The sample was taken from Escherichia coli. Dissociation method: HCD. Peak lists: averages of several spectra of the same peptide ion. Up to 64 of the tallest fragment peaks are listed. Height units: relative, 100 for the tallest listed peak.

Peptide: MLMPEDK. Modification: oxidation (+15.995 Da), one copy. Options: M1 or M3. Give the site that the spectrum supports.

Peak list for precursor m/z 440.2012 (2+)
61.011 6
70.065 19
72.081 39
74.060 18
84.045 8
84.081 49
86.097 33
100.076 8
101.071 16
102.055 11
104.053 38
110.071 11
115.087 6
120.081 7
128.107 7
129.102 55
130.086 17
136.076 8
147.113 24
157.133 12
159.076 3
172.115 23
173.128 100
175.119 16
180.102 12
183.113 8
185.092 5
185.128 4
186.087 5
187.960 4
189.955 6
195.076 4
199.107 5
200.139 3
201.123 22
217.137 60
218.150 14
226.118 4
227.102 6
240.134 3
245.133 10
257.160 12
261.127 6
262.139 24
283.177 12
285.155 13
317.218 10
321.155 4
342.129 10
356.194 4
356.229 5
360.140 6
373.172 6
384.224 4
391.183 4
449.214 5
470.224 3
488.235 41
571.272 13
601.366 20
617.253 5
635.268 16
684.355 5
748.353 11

The modification is located at M3, i.e. MLM[Oxidation]PEDK. b2 at 245.133, y5 at 635.268 and y6 at 748.353: consistent with M3, not with M1.

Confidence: high
Peak assignments: imm P at 70.07, imm E-H2O at 84.05, imm K-NH3 at 84.08, imm L/I at 86.10, imm E at 102.06, imm M at 104.05, y1-H2O at 129.10, y1-NH3 at 130.09, y1 at 147.11, a2 at 217.14, b2 at 245.13, y2 at 262.14, int. PED at 342.13, y3-H2O at 373.17, y3 at 391.18, y4-H2O at 470.22, y4 at 488.24, y5-CH4SO at 571.27, y5-H2O at 617.25, y5 at 635.27, y6-CH4SO at 684.36, y6 at 748.35